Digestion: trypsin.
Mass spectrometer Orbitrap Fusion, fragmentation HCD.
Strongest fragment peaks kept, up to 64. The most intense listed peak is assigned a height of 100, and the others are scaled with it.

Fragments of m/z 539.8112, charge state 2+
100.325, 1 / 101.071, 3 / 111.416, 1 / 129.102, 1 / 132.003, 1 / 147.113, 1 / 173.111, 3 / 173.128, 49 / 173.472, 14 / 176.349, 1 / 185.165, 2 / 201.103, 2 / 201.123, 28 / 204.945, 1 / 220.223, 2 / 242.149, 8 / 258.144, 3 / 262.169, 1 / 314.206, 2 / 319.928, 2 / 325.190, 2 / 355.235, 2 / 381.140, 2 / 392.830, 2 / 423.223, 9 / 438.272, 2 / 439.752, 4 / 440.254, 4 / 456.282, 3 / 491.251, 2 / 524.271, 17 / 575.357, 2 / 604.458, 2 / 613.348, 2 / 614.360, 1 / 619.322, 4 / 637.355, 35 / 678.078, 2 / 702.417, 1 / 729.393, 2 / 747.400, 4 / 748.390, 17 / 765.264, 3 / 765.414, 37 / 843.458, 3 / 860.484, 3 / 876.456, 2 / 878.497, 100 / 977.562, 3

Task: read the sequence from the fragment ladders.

The 2+ precursor ion, m/z 539.8112, has neutral mass 1077.608 Da.

Starting from water plus a proton (19.018), the y series reads from the C-terminus:
y1 147.113: +128.095 = K
y3 423.223: +276.110 = maybe E + F; order not shown
y4 524.271: +101.048 = T
y5 637.355: +113.084 = L/I
y6 765.414: +128.059 = Q
y7 878.497: +113.083 = L/I
y8 977.562: +99.065 = V
MH+ exceeds the last y ion by 101.05, corresponding to T

b ladder (N-terminus first), start = proton (1.007):
b2 201.123: +200.116 = maybe L/I + S, or T + V; order not shown
b3 314.206: +113.083 = L/I

Together the steps give TVLQLT{276.110}K, with each open stretch written as its mass. Each L may be isoleucine.

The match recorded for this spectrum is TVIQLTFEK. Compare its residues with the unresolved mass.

FE accounts for the 276.110 gap (calc. 276.111).
Calculated mass 1077.607 Da; observed 1077.608 Da.

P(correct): 0.99
Identified fragments:
| m/z | ion |
|---|---|
| 101.071 | imm Q |
| 129.102 | y1-18 |
| 147.113 | y1 |
| 173.128 | a2 |
| 201.123 | b2 |
| 242.149 | IQ internal |
| 258.144 | y2-18 |
| 314.206 | b3 |
| 355.235 | IQL internal |
| 423.223 | y3 |
| 439.752 | y7(2+) |
| 456.282 | IQLT internal |
| 491.251 | LTFE internal |
| 524.271 | y4 |
| 637.355 | y5 |
| 747.400 | y6-18 |
| 748.390 | y6-17 |
| 765.414 | y6 |
| 860.484 | y7-18 |
| 878.497 | y7 |
| 977.562 | y8 |